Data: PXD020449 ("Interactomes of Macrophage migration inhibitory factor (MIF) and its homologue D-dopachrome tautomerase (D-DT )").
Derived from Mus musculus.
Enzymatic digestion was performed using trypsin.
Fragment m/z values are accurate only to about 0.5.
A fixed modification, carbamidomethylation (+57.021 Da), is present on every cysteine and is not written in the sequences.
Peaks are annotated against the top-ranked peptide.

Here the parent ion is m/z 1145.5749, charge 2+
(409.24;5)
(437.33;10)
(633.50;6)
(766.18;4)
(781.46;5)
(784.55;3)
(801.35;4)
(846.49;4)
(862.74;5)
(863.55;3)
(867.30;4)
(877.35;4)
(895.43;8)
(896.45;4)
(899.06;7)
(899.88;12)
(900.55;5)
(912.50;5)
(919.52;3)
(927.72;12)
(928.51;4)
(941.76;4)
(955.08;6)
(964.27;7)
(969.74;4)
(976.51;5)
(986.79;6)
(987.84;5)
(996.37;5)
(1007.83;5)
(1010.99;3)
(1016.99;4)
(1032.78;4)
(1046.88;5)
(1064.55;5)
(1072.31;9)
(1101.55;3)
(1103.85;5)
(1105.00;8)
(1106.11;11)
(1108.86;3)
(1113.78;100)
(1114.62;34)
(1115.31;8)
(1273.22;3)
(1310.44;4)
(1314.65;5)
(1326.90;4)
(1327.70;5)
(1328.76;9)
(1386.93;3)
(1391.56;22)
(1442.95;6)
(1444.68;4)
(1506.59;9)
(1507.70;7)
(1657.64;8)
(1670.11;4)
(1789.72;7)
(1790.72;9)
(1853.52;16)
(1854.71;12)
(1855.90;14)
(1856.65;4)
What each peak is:
ion	m/z
y11²⁺	633.50
b4	409.24
b12	1328.76
y7-NH3	846.49
Best match: GFGFVLFKESESVDKVMDQK - good, 90%
Elemental formula: C104H160N24O32S
Calculated monoisotopic mass: 2289.1351 Da
Bonds covered: 3 of 19
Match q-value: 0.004
Precursor neutral mass: 2289.135 Da
Stretches of unproven order: G1-F4, V5-E9, S10-S12, V13-K20